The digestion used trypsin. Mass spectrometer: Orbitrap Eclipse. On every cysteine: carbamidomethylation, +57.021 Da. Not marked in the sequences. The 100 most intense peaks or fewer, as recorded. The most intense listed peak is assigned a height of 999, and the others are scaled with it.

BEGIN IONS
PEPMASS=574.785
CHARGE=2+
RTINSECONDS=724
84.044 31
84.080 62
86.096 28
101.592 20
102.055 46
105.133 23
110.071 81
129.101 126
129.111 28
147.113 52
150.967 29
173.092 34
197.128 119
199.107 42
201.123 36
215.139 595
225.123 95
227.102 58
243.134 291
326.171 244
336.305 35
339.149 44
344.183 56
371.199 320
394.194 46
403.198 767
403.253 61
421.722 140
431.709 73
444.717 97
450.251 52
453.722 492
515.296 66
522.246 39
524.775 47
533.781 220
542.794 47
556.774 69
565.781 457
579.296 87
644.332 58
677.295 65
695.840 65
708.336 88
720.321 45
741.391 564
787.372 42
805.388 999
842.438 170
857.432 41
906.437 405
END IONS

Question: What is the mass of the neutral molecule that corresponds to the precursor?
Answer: Taking the proton mass 1.00728 off the m/z and then multiplying by 2 gives 1147.555 Da.

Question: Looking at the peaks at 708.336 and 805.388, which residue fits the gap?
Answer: The separation is 97.052, consistent with proline (P) at residue mass 97.053.

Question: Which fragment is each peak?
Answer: y6 (805.388) | y6^2+ (403.198) | a2 (215.139) | y6-CH4SO (741.391) | y7^2+ (453.722) | parent-H2O^2+ (565.781) | y7 (906.437) | y6-CH4SO^2+ (371.199) | b2 (243.134) | b3-H2O (326.171) | y7-CH4SO (842.438) | y7-CH4SO^2+ (421.722) | y1-H2O (129.101) | y7-H2O^2+ (444.717) | b2-H2O (225.123) | y5 (708.336) | y4 (579.296) | y4-CH4SO (515.296) | imm. K-NH3 (84.080) | int. PE (227.102) | y5-CH4SO (644.332) | b3 (344.183) | y1 (147.113) | y3 (450.251) | a1 (102.055) | y6-H2O^2+ (394.194) | y6-H2O (787.372) | int. TP (199.107) | imm. E-H2O (84.044) | imm. L/I (86.096)

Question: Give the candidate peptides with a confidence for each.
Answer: EITPEEM(+15.99)RK
Estimated confidence: 99%